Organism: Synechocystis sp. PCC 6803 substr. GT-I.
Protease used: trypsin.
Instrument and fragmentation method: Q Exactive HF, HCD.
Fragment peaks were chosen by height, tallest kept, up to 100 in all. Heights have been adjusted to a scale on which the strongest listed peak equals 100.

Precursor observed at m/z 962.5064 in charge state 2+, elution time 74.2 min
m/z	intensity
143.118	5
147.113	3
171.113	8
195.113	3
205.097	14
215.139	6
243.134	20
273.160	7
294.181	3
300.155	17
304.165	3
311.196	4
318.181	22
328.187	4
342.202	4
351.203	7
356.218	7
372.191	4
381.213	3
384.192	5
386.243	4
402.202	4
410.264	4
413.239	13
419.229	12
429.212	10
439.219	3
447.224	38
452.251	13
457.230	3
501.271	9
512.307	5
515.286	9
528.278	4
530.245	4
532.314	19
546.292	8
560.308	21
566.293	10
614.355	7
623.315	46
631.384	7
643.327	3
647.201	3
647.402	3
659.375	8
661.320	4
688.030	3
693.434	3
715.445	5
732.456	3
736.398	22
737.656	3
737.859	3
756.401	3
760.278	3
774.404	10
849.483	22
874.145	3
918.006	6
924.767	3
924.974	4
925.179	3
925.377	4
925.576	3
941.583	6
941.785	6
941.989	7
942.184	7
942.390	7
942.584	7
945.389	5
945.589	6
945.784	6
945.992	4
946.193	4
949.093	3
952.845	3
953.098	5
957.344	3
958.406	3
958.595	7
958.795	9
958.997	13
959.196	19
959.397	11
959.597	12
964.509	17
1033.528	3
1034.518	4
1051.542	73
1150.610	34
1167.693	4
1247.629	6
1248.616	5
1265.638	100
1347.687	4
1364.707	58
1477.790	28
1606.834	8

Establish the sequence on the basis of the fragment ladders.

For precursor m/z 962.5064 and charge 2+: neutral mass 1922.998 Da.

y ions in order from the C-terminus, measured from water plus a proton (19.018):
y1 147.113: +128.095 = K
y2 294.181: +147.068 = F
y3 351.203: +57.022 = G
y4 452.251: +101.048 = T
y5 566.293: +114.042 = N
y6 623.315: +57.022 = G
y7 736.398: +113.083 = L/I
y8 849.483: +113.085 = L/I
y9 964.509: +115.026 = D
y10 1051.542: +87.033 = S
y11 1150.610: +99.068 = V
y12 1265.638: +115.028 = D
y13 1364.707: +99.069 = V
y14 1477.790: +113.083 = L/I
y15 1606.834: +129.044 = E
Taking the last y ion from MH+ leaves 317.17 = a gap, not read here

b ions read from the N-terminal end; the starting point is a proton (1.007):
b2 205.097: +204.090 = a gap that may be F + G (this step gives no order)
b3 318.181: +113.084 = L/I
b4 447.224: +129.043 = E
b5 560.308: +113.084 = L/I
b6 659.375: +99.067 = V
b7 774.404: +115.029 = D

From these steps alone: <gap 204.090>LELVDVSDLLGNTGFK. Each L may be isoleucine.

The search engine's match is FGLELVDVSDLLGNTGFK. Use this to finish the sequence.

- FG: calculated 204.090, observed 204.090
Whole peptide: calculated 1922.999 Da, measured 1922.998.

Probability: 99%
Matched peaks:
* 143.118 = GL-CO internal
* 147.113 = y_1
* 171.113 = GL internal
* 205.097 = b_2
* 215.139 = LE-CO internal
* 243.134 = LE internal
* 294.181 = y_2
* 300.155 = GLE internal
* 318.181 = b_3
* 328.187 = LVD internal
* 342.202 = ELV internal
* 351.203 = y_3
* 356.218 = LEL internal
* 413.239 = GLEL internal
* 419.229 = a_4
* 429.212 = b_4-H2O
* 447.224 = b_4
* 452.251 = y_4
* 457.230 = ELVD internal
* 532.314 = a_5
* 560.308 = b_5
* 566.293 = y_5
* 623.315 = y_6
* 631.384 = a_6
* 659.375 = b_6
* 736.398 = y_7
* 774.404 = b_7
* 849.483 = y_8
* 964.509 = y_9
* 1033.528 = y_10-H2O
* 1034.518 = y_10-NH3
* 1051.542 = y_10
* 1150.610 = y_11
* 1247.629 = y_12-H2O
* 1248.616 = y_12-NH3
* 1265.638 = y_12
* 1347.687 = y_13-NH3
* 1364.707 = y_13
* 1477.790 = y_14
* 1606.834 = y_15